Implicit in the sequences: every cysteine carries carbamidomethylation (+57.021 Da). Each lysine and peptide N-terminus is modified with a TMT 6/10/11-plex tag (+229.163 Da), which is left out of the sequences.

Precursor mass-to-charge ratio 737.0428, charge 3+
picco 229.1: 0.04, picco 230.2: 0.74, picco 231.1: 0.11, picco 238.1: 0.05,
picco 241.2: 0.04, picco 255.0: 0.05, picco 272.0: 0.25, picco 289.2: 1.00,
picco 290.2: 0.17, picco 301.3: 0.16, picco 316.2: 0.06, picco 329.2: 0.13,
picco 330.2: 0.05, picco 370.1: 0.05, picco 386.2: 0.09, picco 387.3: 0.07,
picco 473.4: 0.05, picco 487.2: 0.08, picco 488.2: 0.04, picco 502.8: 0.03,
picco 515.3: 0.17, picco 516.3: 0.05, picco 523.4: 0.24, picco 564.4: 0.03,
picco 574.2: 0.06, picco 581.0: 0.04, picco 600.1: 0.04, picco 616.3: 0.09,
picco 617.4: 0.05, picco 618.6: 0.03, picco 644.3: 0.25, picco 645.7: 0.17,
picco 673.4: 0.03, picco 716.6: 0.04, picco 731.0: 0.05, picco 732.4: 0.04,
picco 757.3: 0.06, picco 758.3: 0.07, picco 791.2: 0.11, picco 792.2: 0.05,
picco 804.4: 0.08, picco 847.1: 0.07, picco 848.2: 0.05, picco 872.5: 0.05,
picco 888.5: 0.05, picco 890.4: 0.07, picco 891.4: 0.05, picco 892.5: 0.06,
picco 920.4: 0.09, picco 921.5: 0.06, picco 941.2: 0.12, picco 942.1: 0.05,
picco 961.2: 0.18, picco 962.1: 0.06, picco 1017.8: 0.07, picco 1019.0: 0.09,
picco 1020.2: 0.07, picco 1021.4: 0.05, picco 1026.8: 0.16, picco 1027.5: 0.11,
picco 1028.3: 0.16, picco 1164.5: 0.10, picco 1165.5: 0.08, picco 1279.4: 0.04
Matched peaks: 272.0 y2-NH3, 289.2 y2, 301.3 a1, 329.2 b1, 386.2 b2, 487.2 a3, 515.3 b3, 523.4 y7++, 574.2 y5, 581.0 y8++, 616.3 a4, 644.3 b4, 645.7 y9++, 791.2 b5, 792.2 b5 13C, 847.1 b11++, 920.4 b6, 921.5 b6 13C, 941.2 y14++, 961.2 b13++, 1027.5 y7-H2O, 1164.5 b8, 1165.5 b8 13C
Match: VGEEFEEDNKGLDNR
Conf.: 99%
PTMs: only the fixed ones
Precursor error: +0.1 ppm
Share of listed intensity explained: 54%
Backbone bonds with an ion: 11 of 14
Order taken from the database: N9-K10, L12-D13, N14-R15

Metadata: Sample: Mus musculus. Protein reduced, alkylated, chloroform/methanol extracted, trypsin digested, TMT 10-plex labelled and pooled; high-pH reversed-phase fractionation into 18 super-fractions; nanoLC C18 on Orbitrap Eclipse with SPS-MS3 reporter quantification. enzyme=trypsin. The instrument in this experiment was Orbitrap Eclipse. Fragment masses are of low resolution, good to about 0.5 m/z.